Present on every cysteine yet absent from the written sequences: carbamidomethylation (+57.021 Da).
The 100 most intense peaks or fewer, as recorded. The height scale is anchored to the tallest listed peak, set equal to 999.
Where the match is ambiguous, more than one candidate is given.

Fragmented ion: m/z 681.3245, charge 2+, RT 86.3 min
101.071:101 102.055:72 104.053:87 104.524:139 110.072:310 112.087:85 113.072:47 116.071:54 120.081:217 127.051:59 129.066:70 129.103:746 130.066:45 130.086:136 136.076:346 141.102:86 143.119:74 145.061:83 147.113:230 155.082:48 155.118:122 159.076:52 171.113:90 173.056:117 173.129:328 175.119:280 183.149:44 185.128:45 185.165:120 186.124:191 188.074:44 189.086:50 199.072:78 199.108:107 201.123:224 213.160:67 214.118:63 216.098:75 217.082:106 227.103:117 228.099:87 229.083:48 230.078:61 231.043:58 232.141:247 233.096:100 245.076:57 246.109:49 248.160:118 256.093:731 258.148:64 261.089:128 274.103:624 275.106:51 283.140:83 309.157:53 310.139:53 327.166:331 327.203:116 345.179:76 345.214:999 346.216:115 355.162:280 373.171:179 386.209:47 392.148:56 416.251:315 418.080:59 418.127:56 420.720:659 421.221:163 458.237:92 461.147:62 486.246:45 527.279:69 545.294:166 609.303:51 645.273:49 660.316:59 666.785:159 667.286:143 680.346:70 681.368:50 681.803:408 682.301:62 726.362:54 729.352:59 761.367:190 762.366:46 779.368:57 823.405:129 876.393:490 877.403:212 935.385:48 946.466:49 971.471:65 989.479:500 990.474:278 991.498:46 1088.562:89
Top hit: GDTVIDTDEAPTK
Confidence: 0.99
Other candidates: none found
Chemical formula: C56H92N14O25; Monoisotopic mass: 1360.6358 Da; Error: -1.0 ppm; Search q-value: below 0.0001; Precursor neutral mass: 1360.634 Da; Stretches of unproven order: G1-D2
Ion assignments:
345.214: y3
129.103: y1-H2O
256.093: b3-H2O
274.103: b3
989.479: y9
876.393: y8
173.129: internal TV-CO
416.251: y4
355.162: b4-H2O
990.474: y9 isotope
147.113: y1
201.123: internal TV
877.403: y8 isotope
761.367: y7
373.171: b4
545.294: y5
130.086: y1-NH3
185.165: internal VI-CO
248.160: y2
173.056: b2
327.203: y3-H2O
346.216: y3 isotope
199.108: internal PT
217.082: internal DT
171.113: internal PT-CO
145.061: a2
199.072: internal DT-H2O
345.179: a4
102.055: imm E
527.279: y5-H2O
213.160: internal VI
971.471: y9-H2O
660.316: y6
245.076: internal DE
275.106: b3 isotope
189.086: internal DT-CO
246.109: a3
762.366: y7 isotope

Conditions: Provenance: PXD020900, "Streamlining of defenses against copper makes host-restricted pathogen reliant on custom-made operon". The sample originates from Bordetella bronchiseptica. Conditions of this sample: material: cells; medium: Stainer-Scholte medium. Digest: trypsin. Data acquired on Q Exactive.